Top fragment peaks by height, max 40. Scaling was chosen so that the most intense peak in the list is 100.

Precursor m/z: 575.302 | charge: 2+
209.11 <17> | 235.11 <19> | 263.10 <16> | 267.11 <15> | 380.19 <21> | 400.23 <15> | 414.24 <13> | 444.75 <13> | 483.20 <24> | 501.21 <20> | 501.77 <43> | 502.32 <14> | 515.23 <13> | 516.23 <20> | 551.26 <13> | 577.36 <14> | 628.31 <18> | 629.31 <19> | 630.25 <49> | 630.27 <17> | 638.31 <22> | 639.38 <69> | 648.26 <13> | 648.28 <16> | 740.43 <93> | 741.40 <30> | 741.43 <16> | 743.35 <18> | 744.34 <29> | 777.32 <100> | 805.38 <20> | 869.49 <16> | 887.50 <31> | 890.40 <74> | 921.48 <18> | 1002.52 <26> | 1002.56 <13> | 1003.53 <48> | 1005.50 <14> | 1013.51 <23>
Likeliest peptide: FDFTHEILK
Est. probability: 99%
Modifications: none
Calculated mass: 1148.5866 Da
Explained intensity: 55%
Cleavages seen: 7 of 8
Precursor neutral mass: 1148.589 Da
Residues whose order the peaks leave open: L8-K9
Fragment matches: 235.11 (a2), 263.10 (b2), 267.11 (int(HE)), 380.19 (int(HEI)), 501.21 (int(DFTH)), 501.77 (y8 2+), 502.32 (y4), 630.27 (b5-H2O), 639.38 (y5), 648.28 (b5), 740.43 (y6), 777.32 (b6), 869.49 (y7-H2O), 887.50 (y7), 890.40 (b7), 1002.52 (y8)

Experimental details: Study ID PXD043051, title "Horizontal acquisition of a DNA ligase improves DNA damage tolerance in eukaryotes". Species of origin: Adineta vaga. Proteins were proteolysed with trypsin. Instrument used: timsTOF Pro.